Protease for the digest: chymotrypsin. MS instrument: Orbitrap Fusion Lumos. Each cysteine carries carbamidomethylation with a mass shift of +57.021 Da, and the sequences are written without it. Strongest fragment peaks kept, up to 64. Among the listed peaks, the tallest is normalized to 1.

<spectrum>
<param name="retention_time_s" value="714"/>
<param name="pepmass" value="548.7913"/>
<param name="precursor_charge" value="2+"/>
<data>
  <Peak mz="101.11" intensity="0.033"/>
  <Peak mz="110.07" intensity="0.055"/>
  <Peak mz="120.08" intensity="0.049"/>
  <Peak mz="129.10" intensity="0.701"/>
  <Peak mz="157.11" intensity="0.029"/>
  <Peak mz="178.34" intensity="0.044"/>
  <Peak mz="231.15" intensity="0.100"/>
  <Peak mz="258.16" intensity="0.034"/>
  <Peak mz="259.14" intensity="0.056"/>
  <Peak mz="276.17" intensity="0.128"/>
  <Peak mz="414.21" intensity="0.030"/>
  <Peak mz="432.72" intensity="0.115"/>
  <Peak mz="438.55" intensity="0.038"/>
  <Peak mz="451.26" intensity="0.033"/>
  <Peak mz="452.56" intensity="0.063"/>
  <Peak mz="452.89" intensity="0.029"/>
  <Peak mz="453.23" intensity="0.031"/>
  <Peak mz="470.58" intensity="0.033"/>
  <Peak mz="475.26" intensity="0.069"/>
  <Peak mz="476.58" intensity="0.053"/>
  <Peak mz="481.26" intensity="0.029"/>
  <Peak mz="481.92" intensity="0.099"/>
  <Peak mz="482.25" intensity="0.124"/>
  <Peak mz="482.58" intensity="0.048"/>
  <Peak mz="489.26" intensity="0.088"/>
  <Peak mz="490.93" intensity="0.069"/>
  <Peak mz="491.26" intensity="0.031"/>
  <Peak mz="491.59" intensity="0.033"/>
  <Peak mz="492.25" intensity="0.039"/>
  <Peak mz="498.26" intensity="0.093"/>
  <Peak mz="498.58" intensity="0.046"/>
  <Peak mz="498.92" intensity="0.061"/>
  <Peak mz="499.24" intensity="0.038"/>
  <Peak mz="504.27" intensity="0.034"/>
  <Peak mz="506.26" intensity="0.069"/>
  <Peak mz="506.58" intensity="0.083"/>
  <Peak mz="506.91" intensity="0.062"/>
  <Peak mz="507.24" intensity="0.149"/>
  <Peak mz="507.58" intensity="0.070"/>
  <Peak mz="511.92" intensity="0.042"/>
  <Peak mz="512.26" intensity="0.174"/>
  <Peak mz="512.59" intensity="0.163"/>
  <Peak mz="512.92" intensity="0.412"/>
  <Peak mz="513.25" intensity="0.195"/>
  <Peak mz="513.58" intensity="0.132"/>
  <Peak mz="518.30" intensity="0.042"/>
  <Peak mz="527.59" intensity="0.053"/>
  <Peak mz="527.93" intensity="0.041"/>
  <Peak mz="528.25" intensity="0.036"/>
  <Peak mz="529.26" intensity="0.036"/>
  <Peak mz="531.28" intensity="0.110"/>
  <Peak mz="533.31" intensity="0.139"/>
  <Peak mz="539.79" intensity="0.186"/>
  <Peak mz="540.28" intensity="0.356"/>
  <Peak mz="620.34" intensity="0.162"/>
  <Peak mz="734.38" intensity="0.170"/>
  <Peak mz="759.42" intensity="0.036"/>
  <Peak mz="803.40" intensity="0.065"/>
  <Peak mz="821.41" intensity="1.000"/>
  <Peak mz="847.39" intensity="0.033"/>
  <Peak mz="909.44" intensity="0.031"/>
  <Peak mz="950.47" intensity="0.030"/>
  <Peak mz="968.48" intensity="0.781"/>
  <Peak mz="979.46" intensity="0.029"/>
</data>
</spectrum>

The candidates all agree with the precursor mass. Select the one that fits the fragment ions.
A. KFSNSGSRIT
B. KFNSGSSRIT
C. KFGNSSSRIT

A - KFSNSGSRIT. Matches among the b and y ions: 8 for A, 6 for B and 5 for C.

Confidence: 0.99
Peak labels:
y5+ 533.31
y6+ 620.34
y7+ 734.38
y8+ 821.41
y9+ 968.48
b2+ 276.17
b8++ 432.72
b9++ 489.26
y8-H2O+ 803.40
y9-H2O+ 950.47
b2-H2O+ 258.16
b2-NH3+ 259.14
b8-NH3+ 847.39
a1+ 101.11
prec-H2O++ 539.79
prec-NH3++ 540.28
immonium F 120.08